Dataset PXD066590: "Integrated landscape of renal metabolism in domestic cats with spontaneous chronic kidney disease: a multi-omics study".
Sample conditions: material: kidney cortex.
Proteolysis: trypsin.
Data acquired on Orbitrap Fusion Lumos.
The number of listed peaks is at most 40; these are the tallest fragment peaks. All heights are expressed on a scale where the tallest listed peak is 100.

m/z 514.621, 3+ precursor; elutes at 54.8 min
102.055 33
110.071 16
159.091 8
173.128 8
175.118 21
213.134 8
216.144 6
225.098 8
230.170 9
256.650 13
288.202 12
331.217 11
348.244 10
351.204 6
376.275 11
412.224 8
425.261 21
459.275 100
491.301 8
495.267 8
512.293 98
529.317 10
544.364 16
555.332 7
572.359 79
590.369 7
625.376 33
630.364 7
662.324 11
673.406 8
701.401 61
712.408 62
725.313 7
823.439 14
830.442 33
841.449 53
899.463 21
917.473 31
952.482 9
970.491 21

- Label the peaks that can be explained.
  102.055 E immonium, 110.071 H immonium, 175.118 y1, 213.134 y3(2+), 225.098 SH internal, 230.170 cleaved tag, 256.650 y4(2+), 288.202 y2, 331.217 b1, 412.224 y7-H2O(2+), 425.261 y3, 459.275 b2, 495.267 y4-NH3, 512.293 y4, 544.364 a3, 555.332 b3-NH3, 572.359 b3, 625.376 y5, 673.406 a4, 701.401 b4, 712.408 y6, 823.439 y7-H2O, 830.442 b5, 841.449 y7, 899.463 b6-H2O, 917.473 b6, 952.482 y8-H2O, 970.491 y8

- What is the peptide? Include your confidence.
  [TMT6plex]-TQLEESISHIR
Match probability: 99%